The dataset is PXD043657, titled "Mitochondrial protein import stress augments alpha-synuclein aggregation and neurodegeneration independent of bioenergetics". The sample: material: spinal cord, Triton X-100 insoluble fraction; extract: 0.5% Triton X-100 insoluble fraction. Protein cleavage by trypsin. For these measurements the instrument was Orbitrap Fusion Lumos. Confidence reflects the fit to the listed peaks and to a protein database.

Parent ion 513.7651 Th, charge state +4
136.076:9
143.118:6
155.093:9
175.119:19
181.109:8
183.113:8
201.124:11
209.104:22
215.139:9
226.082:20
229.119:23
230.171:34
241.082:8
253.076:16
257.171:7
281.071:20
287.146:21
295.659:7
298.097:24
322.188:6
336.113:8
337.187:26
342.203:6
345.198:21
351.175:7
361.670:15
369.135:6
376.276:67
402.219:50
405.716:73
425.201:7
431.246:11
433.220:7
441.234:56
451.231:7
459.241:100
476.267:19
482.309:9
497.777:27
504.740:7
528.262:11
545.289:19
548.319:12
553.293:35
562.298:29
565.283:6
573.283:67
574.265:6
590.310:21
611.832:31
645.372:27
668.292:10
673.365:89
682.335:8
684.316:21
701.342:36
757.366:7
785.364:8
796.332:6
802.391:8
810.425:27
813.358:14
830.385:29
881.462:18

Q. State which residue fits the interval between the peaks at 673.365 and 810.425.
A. For a gap of 137.060, the match is histidine (H), with residue mass 137.059.

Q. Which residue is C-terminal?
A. That is lysine (K).

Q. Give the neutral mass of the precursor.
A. The calculation (m/z − 1.00728) × 4 returns 2051.031 Da.

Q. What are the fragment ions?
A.
376.276  y(1) +K[TMT6plex]
257.171  y(2)++ +H
673.365  y(3) +C[Carbamidomethyl]
337.187  y(3)++
810.425  y(4) +H
405.716  y(4)++
881.462  y(5) +A
441.234  y(5)++
497.777  y(6)++ +I
562.298  y(7)++ +E
611.832  y(8)++ +V
345.198  b(1) +[TMT6plex]-N[Deamidated]
402.219  b(2) +G
459.241  b(3) +G
573.283  b(4) +N
701.342  b(5) +Q
830.385  b(6) +E
553.293  y(7)-H2O++
684.316  b(5)-NH3
813.358  b(6)-NH3
431.246  a(3)
545.289  a(4)
802.391  a(6)
181.109  internal AH-CO
201.124  internal EV-CO
209.104  internal AH
229.119  internal EV
298.097  internal HC[Carbamidomethyl]
322.188  internal IAH
342.203  internal VEI
369.135  internal AHC[Carbamidomethyl]
451.231  internal EIAH
230.171  tag ion

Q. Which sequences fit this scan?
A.
1) [TMT6plex]-N[Deamidated]GGNQEVEIAHC[Carbamidomethyl]HK[TMT6plex]: 99%